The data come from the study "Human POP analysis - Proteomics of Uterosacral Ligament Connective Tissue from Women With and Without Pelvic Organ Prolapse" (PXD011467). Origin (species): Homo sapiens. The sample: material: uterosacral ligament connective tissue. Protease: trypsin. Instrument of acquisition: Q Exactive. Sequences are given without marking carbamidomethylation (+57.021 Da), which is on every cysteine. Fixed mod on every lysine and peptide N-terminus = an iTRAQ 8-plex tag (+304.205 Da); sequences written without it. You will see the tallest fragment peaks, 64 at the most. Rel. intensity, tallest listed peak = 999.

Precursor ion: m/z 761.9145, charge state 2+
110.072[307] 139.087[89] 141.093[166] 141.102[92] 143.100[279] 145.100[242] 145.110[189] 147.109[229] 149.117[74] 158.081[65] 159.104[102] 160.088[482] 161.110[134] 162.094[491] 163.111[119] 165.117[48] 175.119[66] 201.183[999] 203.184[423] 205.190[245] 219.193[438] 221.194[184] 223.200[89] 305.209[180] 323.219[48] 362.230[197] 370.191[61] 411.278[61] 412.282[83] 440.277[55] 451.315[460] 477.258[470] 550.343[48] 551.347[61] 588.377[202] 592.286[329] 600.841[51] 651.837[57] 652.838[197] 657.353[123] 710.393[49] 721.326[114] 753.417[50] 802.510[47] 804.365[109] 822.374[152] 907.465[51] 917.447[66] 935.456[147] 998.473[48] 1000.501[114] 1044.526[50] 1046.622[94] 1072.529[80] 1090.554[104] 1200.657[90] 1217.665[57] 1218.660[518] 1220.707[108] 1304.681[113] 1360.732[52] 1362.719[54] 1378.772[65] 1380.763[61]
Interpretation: GDDETLHK (prob. 0.99)
Chemical formula: C51[13C]14H107N17[15N]2O22 | Calculated monoisotopic mass: 1521.8248 Da | Precursor mass error: -6.8 ppm | Intensity explained: 27% | Cleavages seen: 7 of 7 | Neutral mass: 1521.814 Da
Interpreted peaks:
110.072 → imm. H
305.209 → tag ion
362.230 → b1
451.315 → y1
477.258 → b2
588.377 → y2
592.286 → b3
721.326 → b4
802.510 → y4
804.365 → b5-H2O
822.374 → b5
907.465 → a6
917.447 → b6-H2O
935.456 → b6